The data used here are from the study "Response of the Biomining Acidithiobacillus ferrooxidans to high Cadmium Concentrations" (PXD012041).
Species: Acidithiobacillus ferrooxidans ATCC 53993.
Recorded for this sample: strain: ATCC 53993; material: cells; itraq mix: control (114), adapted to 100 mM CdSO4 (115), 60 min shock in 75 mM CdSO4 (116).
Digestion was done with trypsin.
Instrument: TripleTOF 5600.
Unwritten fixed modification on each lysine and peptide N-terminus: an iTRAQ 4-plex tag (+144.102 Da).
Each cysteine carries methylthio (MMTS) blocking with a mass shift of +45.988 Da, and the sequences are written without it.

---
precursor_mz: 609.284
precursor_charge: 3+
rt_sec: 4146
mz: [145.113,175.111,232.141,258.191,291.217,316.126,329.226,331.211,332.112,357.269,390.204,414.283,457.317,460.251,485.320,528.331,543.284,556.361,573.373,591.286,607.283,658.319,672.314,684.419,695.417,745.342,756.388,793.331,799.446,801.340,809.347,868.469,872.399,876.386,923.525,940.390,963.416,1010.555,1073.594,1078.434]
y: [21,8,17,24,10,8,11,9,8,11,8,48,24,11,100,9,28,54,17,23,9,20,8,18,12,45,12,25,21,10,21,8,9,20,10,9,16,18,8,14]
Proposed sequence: LVGAAQDSMSDEM[Oxidation]VGR
P(correct): 95%
PTMs: oxidation on M13 | Elemental formula: C70[13C]3H124N21[15N]O28S2 | Explained intensity: 53% | Source protein: DUF1641 domain-containing protein (DN052_09355, A0A2W1K283) | Protein positions: 39-54 | Taxon: Acidithiobacillus ferrooxidans | Stretches of unproven order: V2-G3, S10-D11, E12-M13, G15-R16
Fragment matches: y2 (232.141), y3 (331.211), y5 (607.283), y7 (809.347), y8 (940.390), b1 (258.191), b3 (414.283), b4 (485.320), b5 (556.361), b6 (684.419), b7 (799.446), y6-CH4SO (658.319), y8-CH4SO (876.386), y9-CH4SO (963.416), b8-H2O (868.469), int SDE (332.112)